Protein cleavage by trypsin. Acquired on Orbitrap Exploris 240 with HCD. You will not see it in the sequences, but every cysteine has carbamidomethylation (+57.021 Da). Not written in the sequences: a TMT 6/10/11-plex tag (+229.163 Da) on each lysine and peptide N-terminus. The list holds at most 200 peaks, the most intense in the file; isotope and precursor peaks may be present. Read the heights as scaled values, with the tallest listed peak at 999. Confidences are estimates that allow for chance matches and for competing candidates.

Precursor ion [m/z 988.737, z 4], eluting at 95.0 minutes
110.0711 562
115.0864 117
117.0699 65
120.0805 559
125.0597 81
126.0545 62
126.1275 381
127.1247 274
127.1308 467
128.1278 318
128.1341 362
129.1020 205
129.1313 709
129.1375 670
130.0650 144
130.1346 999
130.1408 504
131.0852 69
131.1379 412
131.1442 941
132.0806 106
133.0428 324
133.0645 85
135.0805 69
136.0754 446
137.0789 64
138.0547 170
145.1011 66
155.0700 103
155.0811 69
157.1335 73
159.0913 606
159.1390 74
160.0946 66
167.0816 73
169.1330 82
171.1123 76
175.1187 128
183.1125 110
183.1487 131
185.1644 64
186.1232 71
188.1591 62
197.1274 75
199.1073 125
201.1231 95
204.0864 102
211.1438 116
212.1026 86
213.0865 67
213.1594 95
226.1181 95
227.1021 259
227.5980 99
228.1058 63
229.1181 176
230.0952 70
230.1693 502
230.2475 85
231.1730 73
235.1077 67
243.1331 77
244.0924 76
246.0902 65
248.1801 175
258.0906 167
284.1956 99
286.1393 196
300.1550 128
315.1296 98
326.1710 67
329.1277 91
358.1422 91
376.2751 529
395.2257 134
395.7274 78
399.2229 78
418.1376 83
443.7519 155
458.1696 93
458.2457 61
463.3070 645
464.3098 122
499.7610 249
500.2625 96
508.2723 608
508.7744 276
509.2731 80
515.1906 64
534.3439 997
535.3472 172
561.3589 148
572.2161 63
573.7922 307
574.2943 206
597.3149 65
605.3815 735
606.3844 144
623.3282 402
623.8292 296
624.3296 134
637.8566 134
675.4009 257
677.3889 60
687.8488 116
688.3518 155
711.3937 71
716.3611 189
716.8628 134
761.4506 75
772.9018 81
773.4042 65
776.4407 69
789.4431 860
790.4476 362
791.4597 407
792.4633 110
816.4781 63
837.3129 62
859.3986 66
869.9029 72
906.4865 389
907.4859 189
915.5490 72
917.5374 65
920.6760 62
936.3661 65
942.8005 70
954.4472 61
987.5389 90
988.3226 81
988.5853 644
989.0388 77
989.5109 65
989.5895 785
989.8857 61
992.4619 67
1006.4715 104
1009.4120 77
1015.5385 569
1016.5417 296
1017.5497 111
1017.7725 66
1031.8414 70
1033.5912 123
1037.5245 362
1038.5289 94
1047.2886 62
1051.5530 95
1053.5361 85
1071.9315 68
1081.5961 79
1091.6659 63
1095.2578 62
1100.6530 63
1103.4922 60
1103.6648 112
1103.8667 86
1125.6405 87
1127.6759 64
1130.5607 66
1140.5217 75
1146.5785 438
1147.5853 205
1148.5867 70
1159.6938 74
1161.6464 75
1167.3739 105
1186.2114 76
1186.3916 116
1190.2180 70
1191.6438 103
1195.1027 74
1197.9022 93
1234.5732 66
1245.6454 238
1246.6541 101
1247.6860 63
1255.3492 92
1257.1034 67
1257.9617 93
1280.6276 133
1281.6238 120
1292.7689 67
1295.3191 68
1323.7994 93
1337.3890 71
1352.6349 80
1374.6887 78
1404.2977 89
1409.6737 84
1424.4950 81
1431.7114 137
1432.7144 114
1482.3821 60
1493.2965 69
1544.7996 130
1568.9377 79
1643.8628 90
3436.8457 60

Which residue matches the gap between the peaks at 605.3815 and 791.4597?
Taking the difference yields 186.0782, in agreement with tryptophan (W), residue mass 186.0793.

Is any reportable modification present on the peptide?
No, nothing to report.

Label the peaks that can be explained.
376.2751 → y1 +K
463.3070 → y2 +S
534.3439 → y3 +A
605.3815 → y4 +A
791.4597 → y5 +W
906.4865 → y6 +D
1037.5245 → y7 +M
1280.6276 → y9 +GW
1409.6737 → y10 +E
561.3589 → b3 +FAL
675.4009 → b4 +N
789.4431 → b5 +N
1015.5385 → b7 +PE
1146.5785 → b8 +M
1245.6454 → b9 +V
1374.6887 → b10 +E
1431.7114 → b11 +G
1544.7996 → b12 +L
1643.8628 → b13 +V
761.4506 → a5
987.5389 → a7
171.1123 → int(GL)
185.1644 → int(LV-CO)
199.1073 → int(PE-CO)
201.1231 → int(VE-CO)
212.1026 → int(NP)
213.1594 → int(LV)
227.1021 → int(PE)
229.1181 → int(VE)
230.0952 → int(PC-CO)
246.0902 → int(MN)
258.0906 → int(PC)
286.1393 → int(VEG)
300.1550 → int(EGL)
329.1277 → int(PCA)
358.1422 → int(PEM)
399.2229 → int(VEGL)
418.1376 → int(CAEG)
458.1696 → int(PCAE)
458.2457 → int(VLMN)
515.1906 → int(PCAEG)
120.0805 → immonium F
133.0428 → immonium C(cam)
159.0913 → immonium W
230.1693 → intact tag
126.1275 → reporter
127.1247 → reporter
127.1308 → reporter
128.1278 → reporter
128.1341 → reporter
129.1313 → reporter
129.1375 → reporter
130.1346 → reporter
130.1408 → reporter
131.1379 → reporter
131.1442 → reporter
160.0946 → immonium W iso1
228.1058 → int(PE) iso1
231.1730 → intact tag iso1
464.3098 → y2 iso1
535.3472 → y3 iso1
606.3844 → y4 iso1
790.4476 → b5 iso1
792.4633 → y5 iso1
907.4859 → y6 iso1
1016.5417 → b7 iso1
1017.5497 → b7 iso2
1038.5289 → y7 iso1
1147.5853 → b8 iso1
1148.5867 → b8 iso2
1246.6541 → b9 iso1
1281.6238 → y9 iso1
1432.7144 → b11 iso1

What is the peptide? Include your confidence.
1. FALNNPEMVEGLVLMNVNPCAEGWMDWAASK - 99%

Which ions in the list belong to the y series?
y1, y2, y3, y4, y5, y6, y7, y9 and y10.